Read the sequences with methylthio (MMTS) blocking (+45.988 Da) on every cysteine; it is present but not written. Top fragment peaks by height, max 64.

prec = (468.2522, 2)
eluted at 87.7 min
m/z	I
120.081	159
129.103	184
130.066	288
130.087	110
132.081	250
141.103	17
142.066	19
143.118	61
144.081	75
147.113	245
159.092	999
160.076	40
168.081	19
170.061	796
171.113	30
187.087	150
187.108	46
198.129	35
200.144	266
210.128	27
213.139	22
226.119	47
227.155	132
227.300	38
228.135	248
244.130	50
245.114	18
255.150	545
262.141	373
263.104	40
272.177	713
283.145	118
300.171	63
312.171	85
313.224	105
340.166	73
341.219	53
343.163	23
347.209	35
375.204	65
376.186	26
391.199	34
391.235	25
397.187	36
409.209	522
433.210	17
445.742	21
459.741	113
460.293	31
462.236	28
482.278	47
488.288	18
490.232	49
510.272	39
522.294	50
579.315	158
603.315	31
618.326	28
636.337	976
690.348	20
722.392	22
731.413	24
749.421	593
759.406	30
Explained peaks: 120.081 is imm. F, 129.103 is y1-H2O, 130.087 is y1-NH3, 143.118 is int(LG-CO), 147.113 is y1, 159.092 is imm. W, 171.113 is int(LG), 228.135 is int(LGG), 244.130 is y2-H2O, 245.114 is y2-NH3, 262.141 is y2, 263.104 is int(FD), 272.177 is a2, 300.171 is b2, 341.219 is int(LGGI), 375.204 is int(GGIF), 376.186 is int(IFD), 391.199 is y3-H2O, 409.209 is y3, 433.210 is int(GIFD), 459.741 is precursor-NH3^2, 522.294 is y4, 579.315 is y5, 618.326 is y6-H2O, 636.337 is y6, 731.413 is y7-H2O, 749.421 is y7
Sequence: WLGGIFDK (99%)
Precursor error: -1.5 ppm | Explained intensity: 62% | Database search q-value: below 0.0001 | Neutral mass: 934.490 Da

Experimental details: The biological material was derived from Arabidopsis thaliana. The proteins underwent trypsin digestion. MS/MS on Orbitrap Exploris 480, fragmentation by HCD.